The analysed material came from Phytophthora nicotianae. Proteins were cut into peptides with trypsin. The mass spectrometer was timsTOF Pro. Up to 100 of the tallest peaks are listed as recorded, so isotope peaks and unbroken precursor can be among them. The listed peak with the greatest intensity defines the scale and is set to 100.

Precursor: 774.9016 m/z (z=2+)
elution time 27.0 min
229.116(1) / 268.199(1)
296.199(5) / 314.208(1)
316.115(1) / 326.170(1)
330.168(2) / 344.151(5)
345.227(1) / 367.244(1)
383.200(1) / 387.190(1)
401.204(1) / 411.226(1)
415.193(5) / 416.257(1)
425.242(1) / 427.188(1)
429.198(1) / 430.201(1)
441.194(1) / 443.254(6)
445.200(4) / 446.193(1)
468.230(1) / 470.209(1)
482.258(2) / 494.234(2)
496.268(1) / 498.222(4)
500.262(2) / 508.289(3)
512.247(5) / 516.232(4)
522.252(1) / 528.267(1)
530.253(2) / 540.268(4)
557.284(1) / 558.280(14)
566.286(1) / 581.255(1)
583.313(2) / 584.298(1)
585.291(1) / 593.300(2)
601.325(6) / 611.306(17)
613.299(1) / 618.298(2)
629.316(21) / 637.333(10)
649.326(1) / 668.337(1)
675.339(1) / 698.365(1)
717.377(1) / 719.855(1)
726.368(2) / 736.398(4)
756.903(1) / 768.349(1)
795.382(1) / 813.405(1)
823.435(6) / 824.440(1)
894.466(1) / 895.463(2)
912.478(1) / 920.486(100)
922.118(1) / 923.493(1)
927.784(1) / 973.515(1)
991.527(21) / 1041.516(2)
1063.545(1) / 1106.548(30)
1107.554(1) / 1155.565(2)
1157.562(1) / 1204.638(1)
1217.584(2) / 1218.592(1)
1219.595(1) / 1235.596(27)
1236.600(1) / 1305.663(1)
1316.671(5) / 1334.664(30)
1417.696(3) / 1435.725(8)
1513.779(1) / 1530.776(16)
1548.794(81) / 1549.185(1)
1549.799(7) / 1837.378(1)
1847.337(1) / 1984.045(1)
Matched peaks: y8 (920.49); precursor (1548.79); y12 (1334.66); y10 (1106.55); y11 (1235.60); b6 (629.32); y9 (991.53); b6-H2O (611.31); b5 (558.28); y5 (637.33); y13 (1435.73); precursor M+1 (1549.80); b4 (443.25); y7 (823.44); a6 (601.33); b3-H2O (296.20); y6 (736.40); b5-H2O (540.27); y4 (508.29); y13-H2O (1417.70); y11^2 (618.30); y11-H2O (1217.58); b7 (726.37); internal TVE (330.17); b10 (1041.52); y11 M+1 (1236.60); b8 (813.41); y9^2 (496.27); y11-H2O M+1 (1218.59); y11-H2O M+2 (1219.60); b9 (912.48); y7 M+1 (824.44); y3 (345.23); b3 (314.21); internal EDA (316.12); internal PSVEYV (675.34); b4-H2O (425.24); y10 M+1 (1107.55); b9-H2O (894.47); b8-H2O (795.38); y9-H2O (973.52)
Possible peptides: {"LTVEDAPSVEYVAR": 0.99}
Elemental formula: C68H109N17O24 | Calculated monoisotopic mass: 1547.7831 Da | Precursor mass error: +3.6 ppm | Cleavages seen: 11 of 13 | Protein's organism: Phytophthora nicotianae | Measured neutral mass: 1547.789 Da | Stretches of unproven order: V12-R14